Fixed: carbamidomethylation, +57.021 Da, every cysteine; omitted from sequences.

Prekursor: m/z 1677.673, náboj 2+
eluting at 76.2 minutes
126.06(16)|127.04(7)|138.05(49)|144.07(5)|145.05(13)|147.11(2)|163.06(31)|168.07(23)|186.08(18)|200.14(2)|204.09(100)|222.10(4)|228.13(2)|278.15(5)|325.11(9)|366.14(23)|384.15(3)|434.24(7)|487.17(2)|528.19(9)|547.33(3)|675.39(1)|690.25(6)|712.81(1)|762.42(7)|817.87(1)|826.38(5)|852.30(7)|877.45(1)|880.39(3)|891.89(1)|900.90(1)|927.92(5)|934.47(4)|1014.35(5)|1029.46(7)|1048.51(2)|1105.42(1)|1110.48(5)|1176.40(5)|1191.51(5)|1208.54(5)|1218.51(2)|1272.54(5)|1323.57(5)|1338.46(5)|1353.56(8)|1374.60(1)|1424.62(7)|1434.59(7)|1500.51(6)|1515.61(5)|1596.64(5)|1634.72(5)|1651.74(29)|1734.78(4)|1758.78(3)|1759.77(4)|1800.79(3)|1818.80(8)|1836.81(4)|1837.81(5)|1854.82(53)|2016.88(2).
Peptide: N[Glycan:HexNAc2Hex8]LTDCNGDSQIGVMK
Certainty: probable
Alternatives: none found
Modifications: an N-glycan of composition HexNAc2Hex8 on N1 | Elemental formula: C129H216N22O76S2 | Calculated monoisotopic mass: 3353.3155 Da | Share of listed intensity explained: 68% | Backbone bonds with an ion: 12 of 14 | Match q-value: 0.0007 | Protein match: Glucose-methanol-choline oxidoreductase N-terminal domain-containing protein (101741674, A0A8R2R0S0) | Position in protein: 229-243 | Organism: Bombyx mori | Stretches of unproven order: N1-L2, G12-V13
Annotation:
138.05 → HexNAc fragment oxonium
144.07 → HexNAc fragment oxonium
147.11 → y1
168.07 → HexNAc-2H2O oxonium
186.08 → HexNAc-H2O oxonium
200.14 → a2
204.09 → HexNAc oxonium
228.13 → b2
278.15 → y2
366.14 → HexHexNAc oxonium
434.24 → y4
528.19 → Hex2HexNAc oxonium
547.33 → y5
675.39 → y6
712.81 → y13++
762.42 → y7
826.38 → Y0++
877.45 → y8
927.92 → Y1++
934.47 → y9
1029.46 → Y2++
1048.51 → y10
1105.42 → b10
1110.48 → Y3++
1191.51 → y11-NH3
1208.54 → y11
1218.51 → b11
1272.54 → Y5++
1323.57 → y12
1374.60 → b13
1424.62 → y13
1651.74 → Y0
1854.82 → Y1

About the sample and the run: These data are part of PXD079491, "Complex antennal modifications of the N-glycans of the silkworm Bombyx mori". The sample was sourced from Bombyx mori. Recorded for this sample: extract: HILIC glycopeptide enrichment, trypsin in-solution digest. The proteins were cleaved with trypsin. Mass spectrometer: Q Exactive HF. Fragmentation method: HCD.